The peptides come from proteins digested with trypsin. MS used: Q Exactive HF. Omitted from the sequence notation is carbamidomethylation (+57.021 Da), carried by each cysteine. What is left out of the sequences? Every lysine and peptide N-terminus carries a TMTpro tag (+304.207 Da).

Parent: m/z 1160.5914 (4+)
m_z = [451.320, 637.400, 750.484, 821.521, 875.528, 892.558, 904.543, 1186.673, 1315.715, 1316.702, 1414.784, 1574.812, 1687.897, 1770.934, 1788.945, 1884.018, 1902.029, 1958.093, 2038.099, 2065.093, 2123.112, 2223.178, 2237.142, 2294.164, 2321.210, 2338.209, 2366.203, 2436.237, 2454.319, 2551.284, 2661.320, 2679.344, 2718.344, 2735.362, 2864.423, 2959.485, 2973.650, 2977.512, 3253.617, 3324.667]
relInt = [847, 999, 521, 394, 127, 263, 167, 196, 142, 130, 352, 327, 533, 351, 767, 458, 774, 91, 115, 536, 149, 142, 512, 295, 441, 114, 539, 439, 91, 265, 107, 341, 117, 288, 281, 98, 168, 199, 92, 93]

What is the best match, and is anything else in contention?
{"YNGKDEVCLTLYGDGAANQGQIFEAYNM[Oxidation]AALWK": "99%"}

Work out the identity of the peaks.
y1 (451.320) | y2 (637.400) | y3 (750.484) | y4 (821.521) | y5-NH3 (875.528) | y5 (892.558) | b5 (1186.673) | b6 (1315.715) | y8 (1316.702) | b7 (1414.784) | b8 (1574.812) | b9 (1687.897) | b10-H2O (1770.934) | b10 (1788.945) | b11-H2O (1884.018) | b11 (1902.029) | b12 (2065.093) | b14 (2237.142) | b15 (2294.164) | b17 (2436.237) | b19-NH3 (2661.320) | b20-NH3 (2718.344) | b20 (2735.362) | b22-NH3 (2959.485)

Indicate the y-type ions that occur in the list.
y1, y2, y3, y4, y5 and y8.